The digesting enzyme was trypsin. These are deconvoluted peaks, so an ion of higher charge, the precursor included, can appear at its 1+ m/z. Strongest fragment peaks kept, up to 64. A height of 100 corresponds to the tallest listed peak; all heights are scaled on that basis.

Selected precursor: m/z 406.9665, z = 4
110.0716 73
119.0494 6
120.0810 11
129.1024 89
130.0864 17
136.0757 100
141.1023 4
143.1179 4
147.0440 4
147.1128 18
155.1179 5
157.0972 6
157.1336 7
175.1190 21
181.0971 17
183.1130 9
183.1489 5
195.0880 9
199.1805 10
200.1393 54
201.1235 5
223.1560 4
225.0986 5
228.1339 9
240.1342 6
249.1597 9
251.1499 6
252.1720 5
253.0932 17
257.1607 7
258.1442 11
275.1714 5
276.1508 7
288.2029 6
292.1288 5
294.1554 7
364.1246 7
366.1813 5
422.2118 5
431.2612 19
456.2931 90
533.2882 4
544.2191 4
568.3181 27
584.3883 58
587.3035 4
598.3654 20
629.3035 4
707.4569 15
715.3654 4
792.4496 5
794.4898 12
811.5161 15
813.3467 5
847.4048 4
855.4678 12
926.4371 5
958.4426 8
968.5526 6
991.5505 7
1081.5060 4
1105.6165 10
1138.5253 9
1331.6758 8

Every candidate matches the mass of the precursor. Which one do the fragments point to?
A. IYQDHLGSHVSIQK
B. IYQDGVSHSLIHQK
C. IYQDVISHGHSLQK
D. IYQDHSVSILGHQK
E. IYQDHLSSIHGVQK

E, that is, IYQDHLSSIHGVQK.

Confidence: very strong
What each peak is: 147.1128 (y1), 275.1714 (y2), 431.2612 (y4), 568.3181 (y5), 855.4678 (y8), 968.5526 (y9), 1105.6165 (y10), 129.1024 (y1-H2O), 130.0864 (y1-NH3), 257.1607 (y2-H2O), 258.1442 (y2-NH3), 276.1508 (y5-NH3++), 1331.6758 (y12-NH3), 926.4371 (b8-H2O), 249.1597 (a2), 294.1554 (int HGV), 422.2118 (int HGVQ), 544.2191 (int YQDH), 110.0716 (Imm-H), 136.0757 (Imm-Y)